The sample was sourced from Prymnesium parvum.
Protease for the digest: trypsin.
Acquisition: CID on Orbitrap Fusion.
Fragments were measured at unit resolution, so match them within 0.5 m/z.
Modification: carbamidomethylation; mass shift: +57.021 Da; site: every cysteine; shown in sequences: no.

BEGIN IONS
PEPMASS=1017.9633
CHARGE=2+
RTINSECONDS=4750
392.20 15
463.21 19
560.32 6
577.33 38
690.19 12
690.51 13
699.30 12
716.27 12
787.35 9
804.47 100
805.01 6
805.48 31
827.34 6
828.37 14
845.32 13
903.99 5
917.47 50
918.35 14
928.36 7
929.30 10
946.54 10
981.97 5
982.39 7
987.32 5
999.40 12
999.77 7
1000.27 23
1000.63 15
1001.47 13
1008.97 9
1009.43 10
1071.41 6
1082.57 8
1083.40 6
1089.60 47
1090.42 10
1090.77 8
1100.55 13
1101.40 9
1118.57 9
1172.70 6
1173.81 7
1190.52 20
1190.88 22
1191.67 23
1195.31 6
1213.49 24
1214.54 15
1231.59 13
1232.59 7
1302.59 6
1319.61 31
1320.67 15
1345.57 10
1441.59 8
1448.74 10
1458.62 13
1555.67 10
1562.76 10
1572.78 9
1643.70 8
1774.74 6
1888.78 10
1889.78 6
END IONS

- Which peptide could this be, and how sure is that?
  1. LDEDNEETATLNLNAMNK 0.99

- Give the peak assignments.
  804.47 -> y7+ | 917.47 -> y8+ | 1089.60 -> y10+ | 577.33 -> y5+ | 1319.61 -> y12+ | 1213.49 -> b11-H2O+ | 1190.52 -> y11+ | 463.21 -> y4+ | 392.20 -> y3+ | 1320.67 -> y12+ isotope | 828.37 -> b7-NH3+ | 690.51 -> y6+ | 1231.59 -> b11+ | 845.32 -> b7+ | 1458.62 -> b13+ | 716.27 -> b6+ | 999.40 -> b9-H2O+ | 699.30 -> b6-NH3+ | 1562.76 -> y14+ | 946.54 -> b8+ | 1448.74 -> y13+ | 929.30 -> b8-NH3+ | 1090.42 -> y10+ isotope | 1555.67 -> b14-NH3+ | 1345.57 -> b12+ | 1888.78 -> b17+ | 787.35 -> y7-NH3+ | 1572.78 -> b14+ | 1118.57 -> b10+ | 1008.97 -> parent-H2O++ | 1441.59 -> b13-NH3+ | 1643.70 -> b15+ | 928.36 -> b8-H2O+ | 1232.59 -> b11+ isotope | 1172.70 -> y11-H2O+ | 827.34 -> b7-H2O+ | 560.32 -> y5-NH3+ | 1889.78 -> b17+ isotope | 1774.74 -> b16+ | 1302.59 -> y12-NH3+ | 903.99 -> y16++

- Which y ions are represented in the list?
  y3, y4, y5, y6, y7, y8, y10, y11, y12, y13, y14 and y16.

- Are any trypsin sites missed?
  None.

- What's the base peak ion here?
  Identity of m/z 804.47: y7+ - the last 7 residues (NLNAMNK), charge 1+.